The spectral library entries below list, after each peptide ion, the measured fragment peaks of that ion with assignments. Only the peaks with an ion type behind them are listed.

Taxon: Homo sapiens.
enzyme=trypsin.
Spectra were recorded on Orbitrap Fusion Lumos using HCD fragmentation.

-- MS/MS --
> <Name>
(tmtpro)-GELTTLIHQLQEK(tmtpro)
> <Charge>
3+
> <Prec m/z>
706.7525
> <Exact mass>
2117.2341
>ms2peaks
  (1032.6261;1.00) b7
  (821.5056;0.95) y4
  (919.5419;0.95) b6
  (110.0712;0.82) immonium H
  (806.4583;0.62) b5
  (708.4218;0.60) y3
  (451.3203;0.60) y1
  (580.3627;0.56) y2
  (649.8771;0.52) b9²⁺ isotope
  (649.3762;0.48) b9²⁺
  (949.5645;0.44) y5
  (1086.6228;0.34) y6
  (543.8152;0.33) y6²⁺
  (788.4476;0.32) b5-H2O
  (585.3465;0.31) b8²⁺
  (266.1245;0.28) int HQ
  (901.5315;0.24) b6-H2O
  (604.3628;0.21) b3
  (932.5400;0.20) y5-NH3
  (691.3958;0.19) y3-NH3
  (491.2784;0.17) b2
  (305.2143;0.16) tag ion
  (379.2086;0.14) int IHQ
  (701.0800;0.13) precursor-NH3³⁺
  (891.5481;0.12) a6
  (242.1497;0.11) int QL
  (562.3522;0.10) y2-H2O
  (463.2834;0.10) a2
  (770.4464;0.09) b11²⁺ isotope
  (690.4098;0.09) y3-H2O
  (687.4005;0.08) b4-H2O
  (466.2810;0.08) y5-H2O²⁺
  (251.1500;0.08) int IH
  (769.9474;0.07) b11²⁺
Reliability: secure

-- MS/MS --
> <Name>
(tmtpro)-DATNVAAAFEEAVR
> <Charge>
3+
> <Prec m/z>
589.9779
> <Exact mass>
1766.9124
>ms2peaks
  (706.3685;1.00) b4
  (892.4510;0.44) y8
  (963.4874;0.33) y9
  (821.4140;0.32) y7
  (750.3771;0.32) y6
  (603.3090;0.17) y5
  (491.2781;0.15) b2
  (592.3260;0.12) b3
  (474.2660;0.12) y4
  (574.3155;0.12) b3-H2O
  (175.1187;0.12) y1
  (805.4368;0.11) b5
  (420.2411;0.09) b1
  (345.2242;0.08) y3
  (120.0807;0.06) immonium F
  (678.3737;0.05) a4
  (688.3583;0.05) b4-H2O
  (876.4738;0.04) b6
  (277.1178;0.03) int FE
  (777.4422;0.03) a5
  (115.0866;0.03) int AA-CO
  (585.2983;0.03) y5-H2O
  (274.1871;0.03) y2
  (1062.5565;0.02) y10
  (214.1182;0.02) int NV
  (375.6924;0.02) y6²⁺
  (249.1228;0.02) int FE-CO
  (406.1604;0.02) int FEE
  (257.1605;0.02) y2-NH3
  (477.1977;0.02) int AFEE
  (143.0813;0.02) int AA
  (947.5111;0.02) b7
  (186.1235;0.02) int NV-CO
  (305.2140;0.02) tag ion
  (171.1125;0.02) int VA
  (158.0923;0.02) y1-NH3
Reliability: secure

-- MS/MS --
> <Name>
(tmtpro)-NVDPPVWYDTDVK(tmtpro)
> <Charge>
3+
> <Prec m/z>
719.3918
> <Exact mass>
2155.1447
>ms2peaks
  (451.3199;1.00) y1
  (633.3528;0.99) b3
  (159.0914;0.43) immonium W
  (926.5253;0.33) b6
  (550.3883;0.31) y2
  (881.4910;0.21) y5
  (730.4061;0.19) b4
  (305.2142;0.19) tag ion
  (869.4523;0.13) y12²⁺
  (136.0755;0.13) immonium Y
  (294.1808;0.12) int PPV
  (766.4620;0.12) y4
  (665.4148;0.12) y3
  (518.3254;0.10) b2
  (419.2565;0.09) b1
Reliability: secure